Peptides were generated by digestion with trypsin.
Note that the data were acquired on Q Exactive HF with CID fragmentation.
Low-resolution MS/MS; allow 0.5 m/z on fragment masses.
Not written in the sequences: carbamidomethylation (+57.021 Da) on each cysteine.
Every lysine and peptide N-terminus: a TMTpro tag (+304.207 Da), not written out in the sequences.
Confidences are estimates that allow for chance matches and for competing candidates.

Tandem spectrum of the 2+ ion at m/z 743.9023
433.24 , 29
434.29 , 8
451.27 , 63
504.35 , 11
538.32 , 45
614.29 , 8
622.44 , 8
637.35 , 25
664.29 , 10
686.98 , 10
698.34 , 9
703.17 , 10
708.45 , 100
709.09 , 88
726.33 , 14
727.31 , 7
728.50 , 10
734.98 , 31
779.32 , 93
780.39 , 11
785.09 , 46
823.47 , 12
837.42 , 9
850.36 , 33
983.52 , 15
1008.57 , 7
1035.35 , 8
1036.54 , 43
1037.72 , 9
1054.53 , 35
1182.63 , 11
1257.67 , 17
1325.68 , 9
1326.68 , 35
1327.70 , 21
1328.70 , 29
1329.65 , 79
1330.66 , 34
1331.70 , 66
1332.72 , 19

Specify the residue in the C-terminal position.
K = lysine.

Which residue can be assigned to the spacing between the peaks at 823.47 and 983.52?
Gap of 160.05 observed, consistent with residue mass 160.03 for cysteine (C) with carbamidomethylation.

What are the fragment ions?
| m/z | ion |
|---|---|
| 451.27 | y1 |
| 637.35 | y2 |
| 708.45 | y3 |
| 823.47 | y4 |
| 983.52 | y5 |
| 1054.53 | y6 |
| 433.24 | b1 |
| 504.35 | b2 |
| 664.29 | b3 |
| 779.32 | b4 |
| 850.36 | b5 |
| 1036.54 | b6 |
| 1008.57 | a6 |
| 734.98 | prec-H2O++ |
| 780.39 | b4 M+1 |
| 1037.72 | b6 M+1 |

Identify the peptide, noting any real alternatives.
QACDAWK
Posterior probability: 99%

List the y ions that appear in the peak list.
y1, y2, y3, y4, y5 and y6.

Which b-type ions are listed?
b1, b2, b3, b4, b5 and b6.